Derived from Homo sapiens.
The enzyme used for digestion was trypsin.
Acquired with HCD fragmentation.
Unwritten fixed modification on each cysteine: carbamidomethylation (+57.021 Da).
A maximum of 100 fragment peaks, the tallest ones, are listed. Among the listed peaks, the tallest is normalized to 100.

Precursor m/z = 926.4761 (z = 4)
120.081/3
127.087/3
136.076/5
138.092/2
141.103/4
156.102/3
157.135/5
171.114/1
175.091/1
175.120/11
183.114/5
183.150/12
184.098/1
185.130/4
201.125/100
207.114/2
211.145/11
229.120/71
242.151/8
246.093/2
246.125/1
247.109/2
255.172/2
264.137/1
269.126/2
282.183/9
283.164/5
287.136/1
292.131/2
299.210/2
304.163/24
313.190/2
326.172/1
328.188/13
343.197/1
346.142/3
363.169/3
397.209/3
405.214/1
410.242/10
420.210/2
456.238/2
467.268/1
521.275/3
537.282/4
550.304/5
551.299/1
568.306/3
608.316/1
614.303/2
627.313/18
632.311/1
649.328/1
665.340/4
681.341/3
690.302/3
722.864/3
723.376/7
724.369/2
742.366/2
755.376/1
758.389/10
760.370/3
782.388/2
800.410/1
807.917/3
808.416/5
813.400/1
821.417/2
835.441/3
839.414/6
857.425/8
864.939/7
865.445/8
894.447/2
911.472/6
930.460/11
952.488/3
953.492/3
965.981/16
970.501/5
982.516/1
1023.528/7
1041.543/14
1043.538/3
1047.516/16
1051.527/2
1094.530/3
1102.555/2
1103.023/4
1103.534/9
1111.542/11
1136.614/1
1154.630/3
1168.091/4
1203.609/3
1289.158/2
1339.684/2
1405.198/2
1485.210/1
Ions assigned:
175.120	y1
304.163	y2
627.313	y5
911.472	y8
456.238	y8(2+)
1111.542	y10
649.328	y12(2+)
722.864	y13(2+)
758.389	y14(2+)
807.917	y15(2+)
864.939	y16(2+)
930.460	y17(2+)
965.981	y18(2+)
1047.516	y19(2+)
1168.091	y21(2+)
1203.609	y22(2+)
229.120	b2
328.188	b3
287.136	y2-NH3
894.447	y8-NH3
1094.530	y10-NH3
1103.023	y20-NH3(2+)
201.125	a2
157.135	int(LA-CO)
171.114	int(GL)
183.150	int(PL-CO)
185.130	int(LA)
211.145	int(PL)
242.151	int(IQ)
246.093	int(MN)
264.137	int(QY-CO)
282.183	int(PLA)
292.131	int(QY)
313.190	int(LAQ)
343.197	int(TGLA)
363.169	int(QYA)
405.214	int(IQY)
410.242	int(PLAQ)
120.081	imm. F
136.076	imm. Y
808.416	y15(2+) M+1
865.445	y16(2+) M+1
1103.534	y20-NH3(2+) M+1
Hits:
1) DLVPLAQGTMTGLAIQYAMNVAFSVAEGARPPEER [99%]
Modified residues: none; Elemental formula: C162H260N44O51S2; Intensity explained: 72%; Source protein: Matrilin-4 (MATN4, O95460); Location: 103-137; Protein's organism: Homo sapiens; Residues whose order the peaks leave open: D1-L2, P4-L13, I15-Q16, S24-V25, A26-E27, G28-R30, P31-E33